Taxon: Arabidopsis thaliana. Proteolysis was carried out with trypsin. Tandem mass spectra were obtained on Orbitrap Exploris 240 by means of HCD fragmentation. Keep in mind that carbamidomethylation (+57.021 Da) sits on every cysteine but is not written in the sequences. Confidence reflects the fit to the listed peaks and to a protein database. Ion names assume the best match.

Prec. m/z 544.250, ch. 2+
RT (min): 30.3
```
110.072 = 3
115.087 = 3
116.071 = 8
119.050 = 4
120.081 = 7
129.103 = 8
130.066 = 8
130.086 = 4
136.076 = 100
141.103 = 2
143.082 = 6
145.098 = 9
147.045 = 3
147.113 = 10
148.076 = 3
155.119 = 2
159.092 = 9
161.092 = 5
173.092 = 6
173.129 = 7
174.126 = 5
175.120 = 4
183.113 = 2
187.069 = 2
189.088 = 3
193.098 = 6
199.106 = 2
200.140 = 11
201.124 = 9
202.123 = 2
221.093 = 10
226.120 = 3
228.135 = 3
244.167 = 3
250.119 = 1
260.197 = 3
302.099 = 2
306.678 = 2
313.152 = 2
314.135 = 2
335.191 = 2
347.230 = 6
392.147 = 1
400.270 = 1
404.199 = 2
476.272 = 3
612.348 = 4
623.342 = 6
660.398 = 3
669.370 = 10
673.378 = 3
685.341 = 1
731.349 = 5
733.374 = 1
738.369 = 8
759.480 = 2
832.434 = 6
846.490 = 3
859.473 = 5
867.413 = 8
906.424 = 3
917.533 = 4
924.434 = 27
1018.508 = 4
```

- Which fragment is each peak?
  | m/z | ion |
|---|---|
| 147.113 | y1+ +K |
| 260.197 | y2+ +I |
| 347.230 | y3+ +S |
| 476.272 | y4+ +E |
| 623.342 | y5+ +F |
| 738.369 | y6+ +D |
| 867.413 | y7+ +E |
| 924.434 | y8+ +G |
| 221.093 | b2+ +YG |
| 129.103 | y1-H2O+ |
| 130.086 | y1-NH3+ |
| 906.424 | y8-H2O+ |
| 193.098 | a2+ |
| 173.129 | internal-SI-CO |
| 183.113 | internal-SI-H2O |
| 201.124 | internal-SI |
| 302.099 | internal-GED |
| 392.147 | internal-EDF |
| 120.081 | Imm-F |
| 136.076 | Imm-Y |

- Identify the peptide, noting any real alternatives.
  YGEDFESIK
Probability correct: 99%